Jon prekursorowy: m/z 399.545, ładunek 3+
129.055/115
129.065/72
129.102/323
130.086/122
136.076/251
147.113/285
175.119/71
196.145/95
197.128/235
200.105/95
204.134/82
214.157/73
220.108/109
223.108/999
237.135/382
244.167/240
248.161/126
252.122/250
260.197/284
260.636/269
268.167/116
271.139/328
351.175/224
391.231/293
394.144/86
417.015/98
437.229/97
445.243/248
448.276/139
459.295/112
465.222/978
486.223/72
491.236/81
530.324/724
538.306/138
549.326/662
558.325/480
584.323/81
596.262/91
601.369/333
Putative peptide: VHNNMAAAQLK 0.99
Intensity explained: 42% | Backbone bonds with an ion: 8 of 10 | Observed mass: 1195.613 Da | Order not fixed by the main ion series: V1-H2, A8-Q9
Matched peaks:
  129.102 y1-H2O
  130.086 y1-NH3
  147.113 y1
  237.135 b2
  260.197 y2
  271.139 int(AAQ)
  351.175 b3
  459.295 y4
  465.222 b4
  530.324 y5
  596.262 b5
  601.369 y6

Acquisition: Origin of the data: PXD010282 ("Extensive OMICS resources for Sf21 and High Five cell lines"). The study's record names Spodoptera frugiperda and Trichoplusia ni. The sample: strain: High Five; material: cells; extract: tryptic peptides, high pH reversed-phase prefractionated; method: MaxQuant Andromeda peak list, HCD FTMS. The peptides result from digestion with trypsin. Where isotope peaks gave a fragment's charge, it was converted to its singly charged m/z.